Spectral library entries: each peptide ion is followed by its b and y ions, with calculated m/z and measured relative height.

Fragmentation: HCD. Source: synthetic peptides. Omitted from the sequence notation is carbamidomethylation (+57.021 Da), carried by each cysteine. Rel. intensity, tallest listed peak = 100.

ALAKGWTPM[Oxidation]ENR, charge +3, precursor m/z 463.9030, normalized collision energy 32
[175.119,50] = y1
[185.128,40] = b2
[256.166,9] = b3
[289.162,19] = y2
[331.650,100] = y5(2+)
[382.174,9] = y6(2+)
[418.204,38] = y3
[565.240,30] = y4
[567.772,19] = y9(2+)
[603.290,23] = y10(2+)
[627.361,20] = b6
[659.832,10] = y11(2+)
[662.293,81] = y5
[728.409,15] = b7
[763.340,16] = y6
[1006.441,16] = y8

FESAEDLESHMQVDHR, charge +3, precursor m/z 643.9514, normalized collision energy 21
[175.119,2] = y1
[277.118,33] = b2
[312.178,9] = y2
[364.150,4] = b3
[427.205,1] = y3
[435.187,1] = b4
[461.719,1] = y7(2+)
[505.235,2] = y8(2+)
[526.273,1] = y4
[564.230,1] = b5
[569.757,2] = y9(2+)
[573.241,1] = b10(2+)
[626.299,4] = y10(2+)
[654.332,1] = y5
[679.257,1] = b6
[683.812,7] = y11(2+)
[702.790,1] = b12(2+)
[748.333,12] = y12(2+)
[752.325,1] = b13(2+)
[783.852,12] = y13(2+)
[785.372,1] = y6
[792.341,1] = b7
[809.838,4] = b14(2+)
[827.368,100] = y14(2+)
[891.889,8] = y15(2+)
[921.384,1] = b8
[922.431,1] = y7

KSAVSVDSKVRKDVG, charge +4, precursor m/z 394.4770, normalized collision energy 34
[175.108,8] = y2
[216.134,14] = b2
[237.140,1] = b5(2+)
[287.171,29] = b3
[296.847,8] = y8(3+)
[335.189,3] = y9(3+)
[337.203,5] = y6(2+)
[344.187,2] = b7(2+)
[386.240,26] = b4
[397.223,2] = y11(3+)
[401.251,20] = y7(2+)
[418.230,4] = y4
[444.767,79] = y8(2+)
[473.272,23] = b5
[502.280,100] = y9(2+)
[551.814,20] = y10(2+)
[572.340,1] = b6
[574.331,16] = y5
[595.330,27] = y11(2+)
[644.865,4] = y12(2+)
[673.399,38] = y6
[801.494,10] = y7
[888.526,10] = y8
[1003.553,12] = y9

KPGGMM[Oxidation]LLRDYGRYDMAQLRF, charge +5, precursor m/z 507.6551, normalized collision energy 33
[166.086,57] = y1
[226.155,7] = b2
[283.176,2] = b3
[309.641,2] = b6(2+)
[322.187,16] = y2
[340.198,12] = b4
[422.725,63] = b8(2+)
[435.271,53] = y3
[471.238,40] = b5
[497.923,5] = b13(3+)
[552.278,2] = b14(3+)
[558.289,4] = b10(2+)
[563.330,42] = y4
[590.620,100] = b15(3+)
[601.970,17] = y14(3+)
[634.300,35] = b16(3+)
[639.665,49] = y15(3+)
[657.979,10] = b17(3+)
[668.331,3] = b12(2+)
[688.677,11] = y16(3+)
[710.346,6] = y11(2+)
[765.408,4] = y6
[767.859,2] = y12(2+)
[770.371,3] = y19(3+)
[790.394,4] = b20(3+)
[844.442,6] = b8
[1126.542,2] = y18(2+)

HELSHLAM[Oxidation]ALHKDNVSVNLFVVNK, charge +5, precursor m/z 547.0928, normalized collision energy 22
[131.081,4] = y2(2+)
[147.113,9] = y1
[230.150,7] = y4(2+)
[261.156,16] = y2
[303.684,18] = y5(2+)
[359.188,4] = b6(2+)
[360.224,48] = y3
[360.226,48] = y6(2+)
[417.248,10] = y7(2+)
[459.293,82] = y4
[538.298,16] = y14(3+)
[571.623,12] = b15(3+)
[600.633,40] = b16(3+)
[606.361,100] = y5
[633.656,36] = b17(3+)
[671.671,80] = b18(3+)
[709.365,42] = b19(3+)
[719.445,22] = y6
[758.388,8] = b20(3+)
[833.488,28] = y7
[932.556,7] = y8

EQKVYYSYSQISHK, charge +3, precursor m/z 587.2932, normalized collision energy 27
[147.113,14] = y1
[258.108,5] = b2
[284.172,11] = y2
[350.193,28] = y6(2+)
[371.204,33] = y3
[431.725,25] = y7(2+)
[475.241,21] = y8(2+)
[484.288,27] = y4
[531.251,5] = b8(2+)
[556.772,16] = y9(2+)
[612.346,29] = y5
[638.304,15] = y10(2+)
[638.796,15] = b10(2+)
[648.335,5] = b5
[687.838,10] = y11(2+)
[699.378,100] = y6
[751.886,38] = y12(2+)
[807.383,3] = b13(2+)
[862.442,53] = y7
[898.430,5] = b7
[949.474,33] = y8
[1112.537,4] = y9

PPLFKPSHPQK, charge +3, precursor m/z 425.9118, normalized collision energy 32
[147.113,33] = y1
[195.113,10] = b2
[255.145,8] = y4(2+)
[275.171,6] = y2
[308.197,16] = b3
[347.188,19] = y6(2+)
[372.224,94] = y3
[411.235,13] = y7(2+)
[452.756,33] = b8(2+)
[455.265,20] = b4
[484.769,18] = y8(2+)
[501.282,6] = b9(2+)
[509.283,11] = y4
[541.311,22] = y9(2+)
[565.311,15] = b10(2+)
[583.360,22] = b5
[589.838,100] = y10(2+)
[596.315,13] = y5
[693.368,95] = y6
[821.463,19] = y7
[904.504,10] = b8
[968.531,29] = y8
[1081.615,4] = y9

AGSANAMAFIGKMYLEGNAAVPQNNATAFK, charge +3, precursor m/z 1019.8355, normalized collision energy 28
[147.113,11] = y1
[216.098,6] = b3
[294.181,8] = y2
[365.218,6] = y3
[401.178,7] = b5
[466.266,4] = y4
[472.215,5] = b6
[495.754,14] = y9(2+)
[674.293,9] = b8
[765.389,9] = y7
[766.379,6] = y15(2+)
[821.361,6] = b9
[828.400,5] = b16(2+)
[893.448,8] = y8
[949.450,9] = b19(2+)
[990.500,100] = y9
[1089.569,16] = y10
[1160.606,12] = y11
[1231.643,9] = y12
[1345.686,6] = y13

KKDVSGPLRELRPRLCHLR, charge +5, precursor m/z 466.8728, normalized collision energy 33
[129.102,100] = b2(2+)
[175.119,53] = y1
[257.197,3] = b2
[288.203,11] = y2
[349.692,2] = y5(2+)
[407.577,43] = y9(3+)
[408.575,2] = b11(3+)
[425.262,2] = y3
[427.743,2] = y6(2+)
[476.269,7] = y7(2+)
[491.296,6] = b9(2+)
[555.817,5] = b10(2+)
[572.670,2] = y13(3+)
[585.293,3] = y4
[591.677,5] = y14(3+)
[612.359,2] = b11(2+)
[615.346,24] = b6
[620.688,16] = y15(3+)
[653.711,12] = y16(3+)
[692.053,18] = y17(3+)

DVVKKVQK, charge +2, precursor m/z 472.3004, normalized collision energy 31
[147.113,67] = y1
[215.103,100] = b2
[365.253,68] = y6(2+)
[630.430,97] = y5
[729.498,92] = y6

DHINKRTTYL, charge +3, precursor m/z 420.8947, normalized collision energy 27
[132.102,59] = y1
[253.093,44] = b2
[295.165,7] = y2
[366.177,12] = b3
[382.712,2] = b6(2+)
[391.232,1] = y6(2+)
[433.236,2] = b7(2+)
[448.253,5] = y7(2+)
[480.220,2] = b4
[483.759,23] = b8(2+)
[504.795,21] = y8(2+)
[565.291,100] = b9(2+)
[573.325,2] = y9(2+)
[653.362,1] = y5
[764.416,12] = b6
[781.457,1] = y6
[895.500,1] = y7
[966.512,1] = b8

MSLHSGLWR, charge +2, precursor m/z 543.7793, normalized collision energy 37
[175.119,43] = y1
[219.080,14] = b2
[361.198,8] = y2
[378.201,43] = y6(2+)
[434.743,4] = y7(2+)
[474.282,3] = y3
[478.259,6] = y8(2+)
[531.304,23] = y4
[613.276,3] = b6
[618.336,100] = y5
[755.395,49] = y6
[868.479,8] = y7
[955.511,14] = y8

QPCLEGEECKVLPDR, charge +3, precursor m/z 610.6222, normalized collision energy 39
[175.119,100] = y1
[226.119,13] = b2
[290.146,5] = y2
[387.199,61] = y3
[444.242,10] = y7(2+)
[500.283,60] = y4
[599.351,66] = y5
[601.795,10] = y10(2+)
[666.317,11] = y11(2+)
[727.446,26] = y6
[814.340,5] = b7
[887.477,17] = y7
[1016.519,9] = y8
[1202.583,6] = y10
[1331.626,4] = y11